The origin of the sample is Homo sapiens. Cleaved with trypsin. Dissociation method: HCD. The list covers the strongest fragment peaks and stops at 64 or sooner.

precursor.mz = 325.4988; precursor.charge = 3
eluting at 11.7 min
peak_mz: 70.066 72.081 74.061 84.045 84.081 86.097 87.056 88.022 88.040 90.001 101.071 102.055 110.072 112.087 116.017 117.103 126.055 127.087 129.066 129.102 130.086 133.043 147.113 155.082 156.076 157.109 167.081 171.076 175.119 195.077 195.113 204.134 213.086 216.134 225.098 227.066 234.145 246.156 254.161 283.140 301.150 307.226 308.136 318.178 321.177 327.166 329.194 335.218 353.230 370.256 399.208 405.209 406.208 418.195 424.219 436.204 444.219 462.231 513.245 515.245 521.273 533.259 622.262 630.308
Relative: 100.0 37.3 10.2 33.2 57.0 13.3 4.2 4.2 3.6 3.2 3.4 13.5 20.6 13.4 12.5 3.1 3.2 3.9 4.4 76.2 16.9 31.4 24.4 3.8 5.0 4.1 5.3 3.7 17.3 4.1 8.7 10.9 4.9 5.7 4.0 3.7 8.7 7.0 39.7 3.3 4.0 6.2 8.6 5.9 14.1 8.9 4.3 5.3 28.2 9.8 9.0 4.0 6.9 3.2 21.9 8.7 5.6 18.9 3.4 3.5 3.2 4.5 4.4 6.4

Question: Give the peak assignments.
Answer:
- 70.066: imm P
- 129.102: y1-H2O
- 84.081: imm K-NH3
- 254.161: b2
- 72.081: imm V
- 133.043: imm C(cam)
- 353.230: b3
- 147.113: y1
- 462.231: y5
- 130.086: y1-NH3
- 112.087: imm R-NH3
- 204.134: y2
- 74.061: y1++
- 318.178: y3
- 444.219: y5-H2O
- 335.218: b3-H2O
- 622.262: y6
- 87.056: imm N
- 301.150: y3-NH3
- 405.209: y4

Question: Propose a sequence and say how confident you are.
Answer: RPVC[Carbamidomethyl]GSNGK (very high)

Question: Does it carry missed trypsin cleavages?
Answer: No, none.

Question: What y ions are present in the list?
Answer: y1, y2, y3, y4, y5 and y6.